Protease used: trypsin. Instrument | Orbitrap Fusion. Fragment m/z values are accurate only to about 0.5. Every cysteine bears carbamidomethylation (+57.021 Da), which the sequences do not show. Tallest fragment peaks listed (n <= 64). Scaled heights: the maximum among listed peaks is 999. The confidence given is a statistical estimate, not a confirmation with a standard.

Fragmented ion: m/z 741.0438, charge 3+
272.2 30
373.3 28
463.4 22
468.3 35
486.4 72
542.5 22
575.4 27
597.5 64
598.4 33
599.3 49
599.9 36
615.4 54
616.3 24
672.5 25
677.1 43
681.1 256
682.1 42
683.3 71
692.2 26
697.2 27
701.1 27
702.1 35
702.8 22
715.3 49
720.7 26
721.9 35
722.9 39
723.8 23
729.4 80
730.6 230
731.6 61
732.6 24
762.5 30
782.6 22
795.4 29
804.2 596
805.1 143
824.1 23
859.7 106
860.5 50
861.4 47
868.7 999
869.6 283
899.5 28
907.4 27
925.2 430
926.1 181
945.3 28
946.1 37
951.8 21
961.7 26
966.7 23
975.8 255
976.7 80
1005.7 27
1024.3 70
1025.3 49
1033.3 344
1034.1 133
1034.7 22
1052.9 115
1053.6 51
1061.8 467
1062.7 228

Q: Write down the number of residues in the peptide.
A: Residues: 20.

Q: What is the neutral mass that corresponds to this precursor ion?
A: Applying (m/z − 1.00728) × 3 yields 2220.110 Da.

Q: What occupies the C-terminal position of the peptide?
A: K = lysine.

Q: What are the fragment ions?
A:
272.2 → b3
486.4 → b5
575.4 → y5
599.3 → y11++
615.4 → b6
616.3 → b6 iso1
681.1 → y12++
730.6 → y13++
804.2 → y14++
859.7 → y15-H2O++
868.7 → y15++
925.2 → y16++ or y8
975.8 → y17++
1033.3 → y18++
1052.9 → y19-H2O++ or y19-NH3++
1061.8 → y19++

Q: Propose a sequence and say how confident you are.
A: VGDTLEFVYNSAHNVVEVTK 0.99

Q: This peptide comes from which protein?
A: Phytocyanin domain-containing protein (KP509_35G022000, A0A8T2QF54), residues 58 to 77.

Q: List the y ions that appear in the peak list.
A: y5, y11, y12, y13, y14, y15, y17, y18 and y19.

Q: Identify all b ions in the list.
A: b3, b5 and b6.

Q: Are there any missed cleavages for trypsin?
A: Zero.